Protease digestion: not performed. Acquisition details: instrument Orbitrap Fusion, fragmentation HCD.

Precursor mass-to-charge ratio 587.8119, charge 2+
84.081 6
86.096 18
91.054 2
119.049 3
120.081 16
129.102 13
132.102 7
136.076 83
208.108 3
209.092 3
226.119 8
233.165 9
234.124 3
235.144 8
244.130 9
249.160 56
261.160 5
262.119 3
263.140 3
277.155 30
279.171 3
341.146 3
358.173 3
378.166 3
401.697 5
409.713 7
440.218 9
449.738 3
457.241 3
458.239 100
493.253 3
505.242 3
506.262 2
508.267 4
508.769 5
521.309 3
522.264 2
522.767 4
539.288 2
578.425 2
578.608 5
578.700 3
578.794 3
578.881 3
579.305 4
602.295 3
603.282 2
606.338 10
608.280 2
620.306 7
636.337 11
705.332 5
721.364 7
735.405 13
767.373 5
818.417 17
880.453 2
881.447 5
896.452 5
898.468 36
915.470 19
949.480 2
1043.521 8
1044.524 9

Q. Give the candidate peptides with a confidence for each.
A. YLYVDKNFI - very high

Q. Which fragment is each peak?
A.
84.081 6 imm(K-NH3)
86.096 18 imm(L/I)
91.054 2 ?
119.049 3 ?
120.081 16 imm(F)
129.102 13 ?
132.102 7 y1
136.076 83 imm(Y)
208.108 3 ?
209.092 3 ?
226.119 8 ?
233.165 9 ?
234.124 3 internal-NF-CO
235.144 8 internal-YV-CO
244.130 9 internal-DK
249.160 56 a2
261.160 5 y4++
262.119 3 internal-NF
263.140 3 internal-YV
277.155 30 b2
279.171 3 y2
341.146 3 ?
358.173 3 internal-DKN
378.166 3 internal-YVD
401.697 5 ?
409.713 7 ?
440.218 9 b3
449.738 3 y7++
457.241 3 internal-VDKN
458.239 100 ?
493.253 3 ?
505.242 3 internal-DKNF
506.262 2 internal-YVDK
508.267 4 ?
508.769 5 ?
521.309 3 y4
522.264 2 b8++
522.767 4 ?
539.288 2 b4
578.425 2 ?
578.608 5 ?
578.700 3 ?
578.794 3 ?
578.881 3 ?
579.305 4 p-NH3++
602.295 3 ?
603.282 2 ?
606.338 10 ?
608.280 2 ?
620.306 7 ?
636.337 11 y5
705.332 5 ?
721.364 7 ?
735.405 13 y6
767.373 5 ?
818.417 17 ?
880.453 2 y7-H2O
881.447 5 y7-NH3
896.452 5 b7
898.468 36 y7
915.470 19 ?
949.480 2 ?
1043.521 8 b8
1044.524 9 b8 13C

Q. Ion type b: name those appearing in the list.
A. b2, b3, b4, b7 and b8.

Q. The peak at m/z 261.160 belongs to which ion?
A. The peak at m/z 261.160 is assigned to y4++, which represents the last 4 residues (KNFI), charge 2+.

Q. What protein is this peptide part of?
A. Myosin-9 (MYH9, P35579), residues 9 to 17.

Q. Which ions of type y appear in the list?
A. y1, y2, y4, y5, y6 and y7.